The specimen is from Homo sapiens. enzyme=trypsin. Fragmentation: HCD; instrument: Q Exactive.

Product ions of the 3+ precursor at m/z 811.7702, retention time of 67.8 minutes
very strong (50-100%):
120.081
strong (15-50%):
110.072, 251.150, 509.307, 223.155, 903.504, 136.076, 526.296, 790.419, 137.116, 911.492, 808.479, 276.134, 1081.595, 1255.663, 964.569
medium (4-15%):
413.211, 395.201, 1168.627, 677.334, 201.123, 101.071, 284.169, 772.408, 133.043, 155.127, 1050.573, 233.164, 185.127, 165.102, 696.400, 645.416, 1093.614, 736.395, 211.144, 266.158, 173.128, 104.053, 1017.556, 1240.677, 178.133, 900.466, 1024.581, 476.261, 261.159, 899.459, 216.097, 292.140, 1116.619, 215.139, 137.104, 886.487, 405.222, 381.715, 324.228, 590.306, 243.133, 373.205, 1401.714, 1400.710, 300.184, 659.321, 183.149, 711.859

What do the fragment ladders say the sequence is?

Precursor: m/z 811.7702; charge: 3+; neutral mass: 2432.289 Da.

y series, C-terminal end first, starting from the mass of water plus a proton (19.018):
y1 155.127: +136.109 = K(+8.01)
y2 284.169: +129.042 = E
y3 413.211: +129.042 = E
y4 526.296: +113.085 = L/I
y6 696.400: +170.104 = possibly A + V, or G + L/I (order not shown)
y8 911.492: +215.092 = possibly N + T, or Q + S (order not shown)
y9 1024.581: +113.089 = L/I
y10 1081.595: +57.014 = G
y11 1168.627: +87.032 = S
y12 1255.663: +87.036 = S
What remains between the final y ion and the whole peptide (MH+)? 1177.63 = unidentified residues

Stepping through the b ions from the N-terminus, beginning from a proton (1.007):
b? 292.140: +291.133 = possibly Q + Y (order not shown)
b? 405.222: +113.082 = L/I
b? 476.261: +71.039 = A
b? 590.306: +114.045 = N
b? 677.334: +87.028 = S
b? 790.419: +113.085 = L/I
b? 903.504: +113.085 = L/I
b? 1050.573: +147.069 = F

Joining the ladders at b 1050.573 and y 1255.663: 128.07 = Q

Reading, N- to C-terminus: [291.133 Da]LANSLLFQSSGL[215.092 Da][170.104 Da]LEEK(+8) (unresolved stretches are given as masses). L is written for L/I.

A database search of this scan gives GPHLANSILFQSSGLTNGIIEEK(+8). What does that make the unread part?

291.133: GPH, 291.133 by calculation
215.092: TN, 215.091 by calculation
170.104: GI, 170.106 by calculation
Calculated mass 2432.279 Da; observed 2432.289 Da.

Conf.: 0.99
Peaks accounted for:
immonium Q	101.071
immonium H	110.072
immonium F	120.081
y1-H2O	137.116
y1	155.127
SI-CO internal	173.128
LA internal	185.127
SI internal	201.123
LT internal	215.139
QS internal	216.097
HL-CO internal	223.155
LF-CO internal	233.164
IE internal	243.133
HL internal	251.150
LF internal	261.159
y2-H2O	266.158
FQ internal	276.134
y2	284.169
b3	292.140
y3-H2O	395.201
b4	405.222
y3	413.211
b5	476.261
y4	526.296
b6	590.306
b7-H2O	659.321
b7	677.334
y6	696.400
b8-H2O	772.408
b8	790.419
b9	903.504
y8	911.492
y9	1024.581
b10	1050.573
y10	1081.595
y11	1168.627
y12	1255.663